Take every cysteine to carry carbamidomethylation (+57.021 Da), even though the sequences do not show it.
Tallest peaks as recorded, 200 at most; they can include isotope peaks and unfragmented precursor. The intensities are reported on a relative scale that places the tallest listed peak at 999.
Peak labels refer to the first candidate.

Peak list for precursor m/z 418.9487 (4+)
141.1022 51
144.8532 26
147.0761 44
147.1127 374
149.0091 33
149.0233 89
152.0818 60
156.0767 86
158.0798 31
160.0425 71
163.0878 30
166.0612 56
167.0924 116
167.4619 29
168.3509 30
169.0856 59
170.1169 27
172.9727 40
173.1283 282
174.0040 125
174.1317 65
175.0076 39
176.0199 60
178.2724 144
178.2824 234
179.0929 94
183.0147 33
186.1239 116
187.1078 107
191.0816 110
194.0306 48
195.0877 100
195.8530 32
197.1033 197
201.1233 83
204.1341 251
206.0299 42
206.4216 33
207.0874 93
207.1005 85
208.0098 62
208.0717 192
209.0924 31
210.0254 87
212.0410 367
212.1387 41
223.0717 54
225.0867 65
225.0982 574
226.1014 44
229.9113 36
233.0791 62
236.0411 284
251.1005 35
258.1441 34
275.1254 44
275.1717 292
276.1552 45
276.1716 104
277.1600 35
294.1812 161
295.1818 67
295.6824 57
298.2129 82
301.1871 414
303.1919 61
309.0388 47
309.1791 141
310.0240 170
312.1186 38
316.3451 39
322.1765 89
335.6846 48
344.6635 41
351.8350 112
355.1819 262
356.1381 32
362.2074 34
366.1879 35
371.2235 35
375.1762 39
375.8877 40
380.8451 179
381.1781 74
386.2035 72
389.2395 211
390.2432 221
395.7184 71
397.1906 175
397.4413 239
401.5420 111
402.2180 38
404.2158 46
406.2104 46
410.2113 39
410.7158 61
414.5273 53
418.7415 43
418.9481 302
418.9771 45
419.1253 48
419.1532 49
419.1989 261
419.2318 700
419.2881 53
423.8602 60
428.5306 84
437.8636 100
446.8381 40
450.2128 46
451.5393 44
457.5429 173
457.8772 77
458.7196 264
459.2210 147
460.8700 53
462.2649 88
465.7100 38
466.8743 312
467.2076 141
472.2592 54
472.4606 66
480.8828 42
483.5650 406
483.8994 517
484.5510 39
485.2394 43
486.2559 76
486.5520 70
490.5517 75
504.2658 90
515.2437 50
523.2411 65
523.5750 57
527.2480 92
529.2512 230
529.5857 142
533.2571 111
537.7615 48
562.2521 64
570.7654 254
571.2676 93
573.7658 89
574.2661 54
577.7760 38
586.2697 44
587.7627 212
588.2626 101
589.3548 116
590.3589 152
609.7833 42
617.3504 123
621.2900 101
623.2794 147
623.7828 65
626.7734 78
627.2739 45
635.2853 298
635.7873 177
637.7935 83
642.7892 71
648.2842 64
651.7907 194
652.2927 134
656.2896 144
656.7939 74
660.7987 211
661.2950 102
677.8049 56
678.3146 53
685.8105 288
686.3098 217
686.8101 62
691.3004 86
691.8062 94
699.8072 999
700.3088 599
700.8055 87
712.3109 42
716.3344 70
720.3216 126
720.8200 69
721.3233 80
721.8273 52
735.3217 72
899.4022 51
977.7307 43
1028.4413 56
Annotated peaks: 147.1127 -> y1; 186.1239 -> y2-H2O; 187.1078 -> y2-NH3; 197.1033 -> a2; 204.1341 -> y2; 207.0874 -> b2-H2O; 225.0982 -> b2; 226.1014 -> b2 M+1; 258.1441 -> y3-NH3; 275.1717 -> y3; 356.1381 -> b3; 380.8451 -> b9³⁺; 381.1781 -> b9³⁺ M+1; 386.2035 -> y4-H2O; 397.1906 -> y13⁴⁺; 397.4413 -> y13⁴⁺ M+1; 401.5420 -> y10³⁺; 404.2158 -> y4; 418.9481 -> precursor⁴⁺; 423.8602 -> b10³⁺; 466.8743 -> b11³⁺; 467.2076 -> b11³⁺ M+1; 483.5650 -> y12³⁺; 483.8994 -> y12³⁺ M+1; 490.5517 -> b12³⁺; 515.2437 -> y5-H2O; 529.2512 -> y13³⁺; 529.5857 -> y13³⁺ M+1; 533.2571 -> y5; 562.2521 -> b9-NH3²⁺; 570.7654 -> b9²⁺; 571.2676 -> b9²⁺ M+1; 626.7734 -> b10-NH3²⁺; 627.2739 -> b10-NH3²⁺ M+1; 635.2853 -> b10²⁺; 635.7873 -> b10²⁺ M+1; 648.2842 -> y6; 691.3004 -> b11-NH3²⁺; 691.8062 -> b11-NH3²⁺ M+1; 699.8072 -> b11²⁺; 700.3088 -> b11²⁺ M+1; 700.8055 -> b11²⁺ M+2; 716.3344 -> y12-NH3²⁺; 735.3217 -> b12²⁺
Leading candidate: SHMDRERLDEEAGK - 0.99
Modifications: none | Chemical formula: C66H109N23O26S | Monoisotopic mass: 1671.7635 Da | Precursor error: +1.3 ppm | Stretches of unproven order: R5-L8

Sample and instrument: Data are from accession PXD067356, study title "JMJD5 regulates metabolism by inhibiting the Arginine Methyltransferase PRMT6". The study covers Homo sapiens and Mus musculus. Conditions of this sample: genotype: JMJD5 wild type. Digestion enzyme: trypsin. Fragment spectra were generated by HCD and measured on Orbitrap Fusion Lumos.